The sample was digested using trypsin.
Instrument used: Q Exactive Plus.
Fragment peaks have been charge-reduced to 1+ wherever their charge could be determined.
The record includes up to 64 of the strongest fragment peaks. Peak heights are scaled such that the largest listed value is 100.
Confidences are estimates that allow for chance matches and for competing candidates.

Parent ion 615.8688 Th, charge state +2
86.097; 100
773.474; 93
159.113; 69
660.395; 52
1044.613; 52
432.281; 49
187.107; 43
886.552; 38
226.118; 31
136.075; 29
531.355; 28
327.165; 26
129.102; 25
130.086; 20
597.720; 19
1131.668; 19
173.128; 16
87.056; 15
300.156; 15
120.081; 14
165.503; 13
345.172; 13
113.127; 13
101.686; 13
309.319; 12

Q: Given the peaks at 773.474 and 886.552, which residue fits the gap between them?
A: Delta = 113.078; match: leucine or isoleucine (L/I) (residue mass 113.084).

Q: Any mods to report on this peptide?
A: Modifications to report: none.

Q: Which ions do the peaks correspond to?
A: y4 432.281, y5 +V 531.355, y6 +E 660.395, y7 +L 773.474, y8 +I 886.552, y10 +GT 1044.613, y11 +S 1131.668, b2 +VS 187.107, b4 +GT 345.172, y1-H2O 129.102, y1-NH3 130.086, b3-H2O 226.118, b4-H2O 327.165, a2 159.113, imm. L/I 86.097

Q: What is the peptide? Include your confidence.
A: VSGTILEVTLAK
Conf.: very high, 99%

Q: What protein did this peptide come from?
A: Peptidase family M1 (SAMN05444388_101750, A0A1M5H924), residues 150 to 161 (other genes whose proteins hold it: 1).

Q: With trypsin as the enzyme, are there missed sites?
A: Zero missed sites.

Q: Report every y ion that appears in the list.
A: y4, y5, y6, y7, y8, y10 and y11.